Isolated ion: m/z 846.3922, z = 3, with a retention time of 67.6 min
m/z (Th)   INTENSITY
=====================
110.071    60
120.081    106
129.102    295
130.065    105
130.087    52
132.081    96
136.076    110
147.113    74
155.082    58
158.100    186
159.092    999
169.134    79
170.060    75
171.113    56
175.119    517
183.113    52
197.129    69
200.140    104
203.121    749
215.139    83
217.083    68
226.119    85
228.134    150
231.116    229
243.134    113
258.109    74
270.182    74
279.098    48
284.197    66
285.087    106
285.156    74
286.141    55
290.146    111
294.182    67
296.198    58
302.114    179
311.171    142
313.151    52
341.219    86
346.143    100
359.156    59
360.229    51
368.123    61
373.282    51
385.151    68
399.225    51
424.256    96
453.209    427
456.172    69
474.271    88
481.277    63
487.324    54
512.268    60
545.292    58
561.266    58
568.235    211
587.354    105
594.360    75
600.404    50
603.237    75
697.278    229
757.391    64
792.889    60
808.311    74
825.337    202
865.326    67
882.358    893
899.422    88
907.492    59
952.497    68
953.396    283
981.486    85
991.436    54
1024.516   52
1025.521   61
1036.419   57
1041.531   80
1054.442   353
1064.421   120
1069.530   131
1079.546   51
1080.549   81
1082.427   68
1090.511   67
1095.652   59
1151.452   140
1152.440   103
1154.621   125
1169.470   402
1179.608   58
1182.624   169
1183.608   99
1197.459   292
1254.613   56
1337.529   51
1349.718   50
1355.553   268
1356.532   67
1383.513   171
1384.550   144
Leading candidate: [+42.0106]-M[+15.9949]VDGKPVNLGLWDTAGQEDYDR 99%
Modified residues: acetylation on the N-terminus and oxidation on M1
Theoretical neutral mass: 2536.1540 Da
Precursor mass error: +0.3 ppm
Explained intensity: 55%
Backbone bonds with an ion: 13 of 21
Measured neutral mass: 2536.155 Da
Order not fixed by the main ion series: M1-N8, L9-G10
Marked peaks: W immonium = 159.092, y7 = 882.358, y1 = 175.119, y3 = 453.209, y10 = 1169.470, y9 = 1054.442, y8 = 953.396, y11 = 1355.553, y5 = 697.278, y4 = 568.235, y6 = 825.337, int. WD = 302.114, b11 = 1182.624, int. NL = 228.134, int. PVN = 311.171, y10-H2O = 1151.452, b10 = 1069.530, a11 = 1154.621, y2 = 290.146, Y immonium = 136.076, int. NL-CO = 200.140, y10-NH3 = 1152.440, int. PVNL = 424.256, b8 = 899.422, int. PV-CO = 169.134, int. PVNLGL = 594.360, int. QE = 258.109, y6-NH3 = 808.311, int. NLG = 285.156, int. PV = 197.129, int. DT = 217.083, y7-NH3 = 865.326, int. LGL = 284.197, int. PVNLG = 481.277, b14++ = 792.889, int. LG = 171.113, y11-H2O = 1337.529, int. DY = 279.098

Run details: The analysed material came from Homo sapiens. Conditions of this sample: clinical group: histologically normal; time: adult; material: B cells; extract: basic reversed-phase peptide fractionation; method: basic reversed-phase fractionation, LTQ Orbitrap Elite; fraction: 16. Fragment ions were generated by HCD.